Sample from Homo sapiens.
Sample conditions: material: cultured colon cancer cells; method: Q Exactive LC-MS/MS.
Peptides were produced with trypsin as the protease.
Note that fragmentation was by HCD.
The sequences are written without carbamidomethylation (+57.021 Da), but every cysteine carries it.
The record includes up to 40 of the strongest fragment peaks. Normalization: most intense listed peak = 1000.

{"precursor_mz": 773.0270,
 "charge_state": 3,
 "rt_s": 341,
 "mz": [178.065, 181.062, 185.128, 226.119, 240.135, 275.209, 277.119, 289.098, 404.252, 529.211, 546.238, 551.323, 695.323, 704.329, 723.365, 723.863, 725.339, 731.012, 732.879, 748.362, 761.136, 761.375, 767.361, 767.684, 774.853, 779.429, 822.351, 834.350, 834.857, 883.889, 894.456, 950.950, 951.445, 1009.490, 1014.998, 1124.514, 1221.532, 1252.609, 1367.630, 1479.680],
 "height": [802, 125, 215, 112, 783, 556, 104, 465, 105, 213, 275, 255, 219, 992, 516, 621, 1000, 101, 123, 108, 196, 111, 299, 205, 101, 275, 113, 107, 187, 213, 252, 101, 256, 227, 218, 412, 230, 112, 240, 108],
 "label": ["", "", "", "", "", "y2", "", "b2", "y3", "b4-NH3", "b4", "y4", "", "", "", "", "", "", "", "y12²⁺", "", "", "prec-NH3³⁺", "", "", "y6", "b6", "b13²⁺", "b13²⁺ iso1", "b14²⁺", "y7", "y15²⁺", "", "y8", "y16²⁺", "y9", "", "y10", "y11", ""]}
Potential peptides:
  CQKEFEKDKDDDEVFEKK (secure)
Precursor error: +0.5 ppm
Matched intensity: 41%
Cleavages seen: 14 of 17
Source protein: Eukaryotic translation initiation factor 4 gamma 1 (EIF4G1, Q04637)
Location: 847-864
Order not fixed by the main ion series: C1-Q2, F5-E6